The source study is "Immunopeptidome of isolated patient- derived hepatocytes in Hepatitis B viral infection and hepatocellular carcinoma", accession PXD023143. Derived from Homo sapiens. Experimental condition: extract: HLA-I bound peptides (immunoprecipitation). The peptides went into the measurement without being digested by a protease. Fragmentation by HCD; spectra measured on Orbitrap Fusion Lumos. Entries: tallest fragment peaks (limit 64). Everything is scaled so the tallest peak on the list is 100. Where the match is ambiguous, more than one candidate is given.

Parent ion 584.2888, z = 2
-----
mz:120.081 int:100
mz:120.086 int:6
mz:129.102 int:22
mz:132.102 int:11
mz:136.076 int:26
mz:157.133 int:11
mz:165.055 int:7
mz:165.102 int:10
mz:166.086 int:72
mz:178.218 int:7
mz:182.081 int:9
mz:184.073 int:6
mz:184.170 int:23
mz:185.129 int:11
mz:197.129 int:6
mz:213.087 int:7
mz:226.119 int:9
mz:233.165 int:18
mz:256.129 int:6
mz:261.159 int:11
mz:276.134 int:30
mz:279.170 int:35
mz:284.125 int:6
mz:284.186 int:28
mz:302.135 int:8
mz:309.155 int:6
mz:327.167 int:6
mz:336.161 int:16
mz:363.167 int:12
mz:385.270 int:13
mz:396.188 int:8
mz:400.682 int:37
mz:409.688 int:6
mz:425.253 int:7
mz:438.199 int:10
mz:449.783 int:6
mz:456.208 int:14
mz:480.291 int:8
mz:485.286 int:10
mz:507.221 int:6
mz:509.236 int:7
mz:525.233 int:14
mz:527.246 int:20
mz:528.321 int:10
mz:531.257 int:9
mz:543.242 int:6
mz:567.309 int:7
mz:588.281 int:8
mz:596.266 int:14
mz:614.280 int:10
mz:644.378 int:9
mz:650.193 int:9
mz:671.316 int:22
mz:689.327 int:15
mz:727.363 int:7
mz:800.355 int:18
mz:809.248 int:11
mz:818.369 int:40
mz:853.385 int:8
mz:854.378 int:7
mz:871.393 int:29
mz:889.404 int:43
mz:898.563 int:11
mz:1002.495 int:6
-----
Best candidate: FQSPAGTEALF
Assignment confidence: 99%
Modified residues: none
Calculated mass: 1166.5608 Da
Error: +1.9 ppm
Bond coverage: 8 of 10
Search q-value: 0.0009
From protein: Alpha-1B-glycoprotein (A1BG, P04217)
Residues: 349-359
Protein's organism: Homo sapiens
Precursor neutral mass: 1166.563 Da
Matched peaks: 120.081 = F immonium; 157.133 = int. AL-CO; 166.086 = y1; 185.129 = int. AL; 226.119 = int. PAG; 256.129 = int. SPA; 261.159 = y2-H2O; 276.134 = b2; 279.170 = y2; 284.125 = int. TEA-H2O; 302.135 = int. TEA; 327.167 = int. PAGT; 363.167 = b3; 456.208 = int. PAGTE; 527.246 = int. PAGTEA; 531.257 = b5; 588.281 = b6; 671.316 = b7-H2O; 689.327 = b7; 800.355 = b8-H2O; 818.369 = b8; 871.393 = b9-H2O; 889.404 = b9; 1002.495 = b10